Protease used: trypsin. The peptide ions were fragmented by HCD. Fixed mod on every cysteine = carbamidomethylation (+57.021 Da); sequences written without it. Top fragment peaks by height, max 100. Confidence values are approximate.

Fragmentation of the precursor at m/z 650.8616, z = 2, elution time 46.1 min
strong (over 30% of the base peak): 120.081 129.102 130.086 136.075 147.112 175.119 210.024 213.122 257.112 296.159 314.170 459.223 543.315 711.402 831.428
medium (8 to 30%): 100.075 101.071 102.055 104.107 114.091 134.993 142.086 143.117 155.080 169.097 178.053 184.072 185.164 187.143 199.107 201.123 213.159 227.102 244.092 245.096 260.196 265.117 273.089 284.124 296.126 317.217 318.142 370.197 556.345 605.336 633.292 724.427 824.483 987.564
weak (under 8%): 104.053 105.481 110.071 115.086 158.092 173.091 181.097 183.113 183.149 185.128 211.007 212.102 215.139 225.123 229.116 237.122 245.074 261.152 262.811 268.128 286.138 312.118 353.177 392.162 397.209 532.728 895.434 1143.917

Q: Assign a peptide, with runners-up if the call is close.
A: (+42.01)-VATYLPAPEGLK (confidence 0.99)

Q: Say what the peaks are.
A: 296.159 b3-H2O, 711.402 y7, 136.075 imm(Y), 543.315 y5, 213.122 b2, 129.102 y1-H2O, 147.112 y1, 459.223 b4-H2O, 130.086 y1-NH3, 314.170 b3, 824.483 y8, 142.086 b1, 199.107 int(PE-CO), 155.080 int(AT-H2O), 114.091 a1, 227.102 int(PE), 260.196 y2, 265.117 int(TY), 102.055 imm(E), 284.124 int(PEG), 317.217 y3, 169.097 int(PA), 185.128 a2, 237.122 int(TY-CO), 397.209 int(PEGL), 173.091 int(AT)

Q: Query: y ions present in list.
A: y1, y2, y3, y5, y7 and y8.

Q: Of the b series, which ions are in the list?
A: b1, b2 and b3.

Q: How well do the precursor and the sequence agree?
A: The computed m/z is 650.8610; the error is therefore +0.9 ppm.

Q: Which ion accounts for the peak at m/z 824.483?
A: m/z 824.483 is assigned as y8, that is, the last 8 residues (LPAPEGLK), charge 1+.